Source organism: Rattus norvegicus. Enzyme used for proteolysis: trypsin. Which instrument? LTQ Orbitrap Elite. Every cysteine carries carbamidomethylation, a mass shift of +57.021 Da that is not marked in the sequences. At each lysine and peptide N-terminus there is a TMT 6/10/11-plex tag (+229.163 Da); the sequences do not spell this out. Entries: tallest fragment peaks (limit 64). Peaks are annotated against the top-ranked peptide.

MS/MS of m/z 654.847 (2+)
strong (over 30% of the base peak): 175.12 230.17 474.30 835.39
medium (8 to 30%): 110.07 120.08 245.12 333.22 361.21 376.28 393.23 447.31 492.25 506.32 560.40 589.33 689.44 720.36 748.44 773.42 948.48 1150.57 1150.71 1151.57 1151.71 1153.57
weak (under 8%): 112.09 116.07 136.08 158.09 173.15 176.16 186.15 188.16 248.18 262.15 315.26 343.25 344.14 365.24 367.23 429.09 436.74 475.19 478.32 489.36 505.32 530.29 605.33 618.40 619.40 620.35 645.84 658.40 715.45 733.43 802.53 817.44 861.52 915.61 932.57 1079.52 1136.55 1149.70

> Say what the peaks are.
112.09 R-NH3 immonium; 158.09 y1-NH3; 175.12 y1; 230.17 whole tag; 245.12 y2-NH3; 262.15 y2; 333.22 a1; 344.14 LDD internal; 361.21 b1; 474.30 y4; 475.19 MLDD internal; 492.25 b2; 589.33 y5; 605.33 b3; 645.84 parent-H2O++; 720.36 b4; 817.44 y7; 835.39 b5; 948.48 b6

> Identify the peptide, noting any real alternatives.
MMLDDIVSR
Confidence: 0.99
Runners-up: none found

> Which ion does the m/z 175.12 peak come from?
The m/z 175.12 peak is y1, meaning the last residue (R), charge 1+.

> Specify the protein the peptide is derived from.
Far upstream element-binding protein 2 (Khsrp, Q99PF5), residues 207 to 215.

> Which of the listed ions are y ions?
y1, y2, y4, y5 and y7.